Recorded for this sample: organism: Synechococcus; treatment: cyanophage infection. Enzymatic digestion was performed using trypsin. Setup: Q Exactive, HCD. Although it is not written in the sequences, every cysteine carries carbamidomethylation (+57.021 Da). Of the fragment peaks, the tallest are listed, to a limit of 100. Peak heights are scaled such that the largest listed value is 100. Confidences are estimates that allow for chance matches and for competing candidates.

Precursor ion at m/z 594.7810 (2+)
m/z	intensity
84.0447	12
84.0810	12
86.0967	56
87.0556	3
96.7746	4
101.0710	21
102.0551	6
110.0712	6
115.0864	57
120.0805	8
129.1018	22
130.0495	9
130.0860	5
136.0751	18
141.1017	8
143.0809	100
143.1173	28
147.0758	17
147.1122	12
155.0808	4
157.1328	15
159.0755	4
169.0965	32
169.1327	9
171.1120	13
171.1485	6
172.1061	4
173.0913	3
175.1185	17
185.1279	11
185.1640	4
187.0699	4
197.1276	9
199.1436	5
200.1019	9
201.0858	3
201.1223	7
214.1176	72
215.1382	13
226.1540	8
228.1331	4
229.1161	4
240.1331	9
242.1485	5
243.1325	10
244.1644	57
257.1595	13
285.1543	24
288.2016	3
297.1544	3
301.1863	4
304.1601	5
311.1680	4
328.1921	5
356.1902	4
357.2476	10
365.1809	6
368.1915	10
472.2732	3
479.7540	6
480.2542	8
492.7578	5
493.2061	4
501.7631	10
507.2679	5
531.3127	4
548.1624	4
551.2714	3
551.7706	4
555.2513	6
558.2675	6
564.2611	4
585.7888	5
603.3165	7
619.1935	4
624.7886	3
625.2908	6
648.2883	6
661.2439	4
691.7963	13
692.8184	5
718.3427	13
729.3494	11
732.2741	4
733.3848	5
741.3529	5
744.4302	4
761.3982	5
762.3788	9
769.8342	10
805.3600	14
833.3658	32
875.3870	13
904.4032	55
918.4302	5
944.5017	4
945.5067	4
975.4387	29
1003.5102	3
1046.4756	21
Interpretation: AAAAADDMDLPK
Match probability: 99%
Modifications: none
Chemical formula: C49H81N13O19S
Calculated mass: 1187.5492 Da
Mass error: -1.5 ppm
Cleavages seen: 10 of 11
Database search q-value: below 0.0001
Measured neutral mass: 1187.547 Da
Residues whose order the peaks leave open: none
Fragment ions: y1+ (147.1122); y2+ (244.1644); y3+ (357.2476); y4+ (472.2732); y5+ (603.3165); y6+ (718.3427); y7+ (833.3658); y8+ (904.4032); y9+ (975.4387); y10+ (1046.4756); b2+ (143.0809); b3+ (214.1176); b4+ (285.1543); b5+ (356.1902); y1-H2O+ (129.1018); y1-NH3+ (130.0860); y2-H2O+ (226.1540); a2+ (115.0864); a4+ (257.1595); int(AD-CO) (159.0755); int(AD) (187.0699); int(DL-CO) (201.1223); int(DL) (229.1161); immonium K-NH3 (84.0810); immonium L/I (86.0967)